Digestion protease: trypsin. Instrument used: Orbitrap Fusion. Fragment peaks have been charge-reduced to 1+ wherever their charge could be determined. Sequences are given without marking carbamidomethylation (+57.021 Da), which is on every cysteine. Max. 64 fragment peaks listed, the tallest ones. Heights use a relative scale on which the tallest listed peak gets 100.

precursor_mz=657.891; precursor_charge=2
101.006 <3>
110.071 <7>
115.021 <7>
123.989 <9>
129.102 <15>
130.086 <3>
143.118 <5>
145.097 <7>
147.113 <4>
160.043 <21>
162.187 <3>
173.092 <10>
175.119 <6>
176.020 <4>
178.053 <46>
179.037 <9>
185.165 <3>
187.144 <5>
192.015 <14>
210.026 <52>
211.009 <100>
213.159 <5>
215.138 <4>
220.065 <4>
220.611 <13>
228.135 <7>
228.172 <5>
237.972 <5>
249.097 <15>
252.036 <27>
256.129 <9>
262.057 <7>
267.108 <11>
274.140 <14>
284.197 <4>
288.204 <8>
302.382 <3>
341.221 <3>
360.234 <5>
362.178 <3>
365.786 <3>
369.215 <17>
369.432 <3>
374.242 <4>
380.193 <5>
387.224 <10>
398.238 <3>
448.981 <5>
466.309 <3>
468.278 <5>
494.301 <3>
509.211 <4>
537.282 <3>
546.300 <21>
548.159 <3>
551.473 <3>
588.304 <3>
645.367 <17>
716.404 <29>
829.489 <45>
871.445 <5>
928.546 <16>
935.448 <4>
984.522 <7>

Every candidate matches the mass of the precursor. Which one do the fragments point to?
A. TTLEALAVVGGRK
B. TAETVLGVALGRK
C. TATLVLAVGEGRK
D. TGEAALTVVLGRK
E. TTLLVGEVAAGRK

Answer: C
b and y ions with a match: 2 for A, 3 for B, 9 for C, 2 for D and 2 for E.

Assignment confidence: very high
Assignments: 829.489 y8, 716.404 y7, 546.300 y5, 645.367 y6, 369.215 b4-H2O, 129.102 y1-H2O, 274.140 b3, 387.224 b4, 173.092 b2, 256.129 b3-H2O, 145.097 a2, 228.135 internal-AVG, 468.278 b5-H2O, 360.234 y3, 147.113 y1, 284.197 internal-VLA, 130.086 y1-NH3, 341.221 internal-LAVG